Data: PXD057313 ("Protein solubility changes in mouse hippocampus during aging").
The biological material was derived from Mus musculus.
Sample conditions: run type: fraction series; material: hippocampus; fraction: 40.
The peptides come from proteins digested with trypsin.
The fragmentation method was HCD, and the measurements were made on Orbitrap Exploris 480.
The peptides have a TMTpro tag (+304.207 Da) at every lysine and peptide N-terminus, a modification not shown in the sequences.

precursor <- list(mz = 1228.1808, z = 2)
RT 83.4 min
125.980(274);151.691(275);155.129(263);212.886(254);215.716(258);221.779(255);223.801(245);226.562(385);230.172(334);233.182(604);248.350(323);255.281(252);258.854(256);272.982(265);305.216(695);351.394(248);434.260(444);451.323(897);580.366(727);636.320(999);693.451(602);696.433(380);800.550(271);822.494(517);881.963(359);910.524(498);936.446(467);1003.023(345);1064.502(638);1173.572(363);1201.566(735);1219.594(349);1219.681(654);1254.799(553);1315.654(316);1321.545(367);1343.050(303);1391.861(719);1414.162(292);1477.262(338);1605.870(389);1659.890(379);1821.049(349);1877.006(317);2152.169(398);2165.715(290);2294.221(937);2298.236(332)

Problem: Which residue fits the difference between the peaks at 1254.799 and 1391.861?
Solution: With a residue mass of 137.059, histidine (H) matches the gap of 137.062.

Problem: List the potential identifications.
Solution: ESDWNQHKELEK - 99%

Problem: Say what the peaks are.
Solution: 305.216 is tag ion, 434.260 is b_1+, 451.323 is y_1+, 580.366 is y_2+, 636.320 is b_3+, 693.451 is y_3+, 696.433 is y_6++, 822.494 is y_4+, 881.963 is b_9++, 910.524 is y_9++, 936.446 is b_5+, 1003.023 is b_11++, 1064.502 is b_6+, 1173.572 is a_7+, 1201.566 is b_7+, 1254.799 is y_5+, 1391.861 is y_6+

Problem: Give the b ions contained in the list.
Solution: b1, b3, b5, b6, b7, b9 and b11.

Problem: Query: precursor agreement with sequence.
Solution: m/z calculated: 1228.1735. Resulting error: +5.9 ppm.

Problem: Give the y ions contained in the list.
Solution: y1, y2, y3, y4, y5, y6 and y9.